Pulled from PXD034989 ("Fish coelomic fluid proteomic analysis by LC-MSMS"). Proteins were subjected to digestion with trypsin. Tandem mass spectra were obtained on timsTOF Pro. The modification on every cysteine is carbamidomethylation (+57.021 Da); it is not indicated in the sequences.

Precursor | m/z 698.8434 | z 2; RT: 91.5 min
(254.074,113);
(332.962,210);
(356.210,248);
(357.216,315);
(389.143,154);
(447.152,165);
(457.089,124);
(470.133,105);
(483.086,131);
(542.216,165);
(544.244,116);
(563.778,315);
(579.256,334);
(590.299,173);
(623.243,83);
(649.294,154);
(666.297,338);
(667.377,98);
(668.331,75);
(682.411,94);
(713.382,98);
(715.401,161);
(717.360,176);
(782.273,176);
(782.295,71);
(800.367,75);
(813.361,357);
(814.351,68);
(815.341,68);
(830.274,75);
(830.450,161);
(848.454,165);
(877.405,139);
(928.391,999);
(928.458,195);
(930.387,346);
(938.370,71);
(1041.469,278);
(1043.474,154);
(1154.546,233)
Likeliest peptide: EILIDFSDWMK - high, 99%
Mods: none | Molecular formula: C65H97N13O19S | Precursor error: -1.6 ppm | Share of listed intensity explained: 37% | Bond coverage: 6 of 10 | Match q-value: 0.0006 | Protein: Glutathione S-transferase (GSTP1, B5XGZ2) | Residues: 31-41 | Precursor neutral mass: 1395.672 Da | Stretches of unproven order: E1-I2, D8-K11
Marked peaks:
mz,ion
579.256,y4
666.297,y5
813.361,y6
928.391,y7
1041.469,y8
1154.546,y9
713.382,b6-H2O
389.143,int. SDW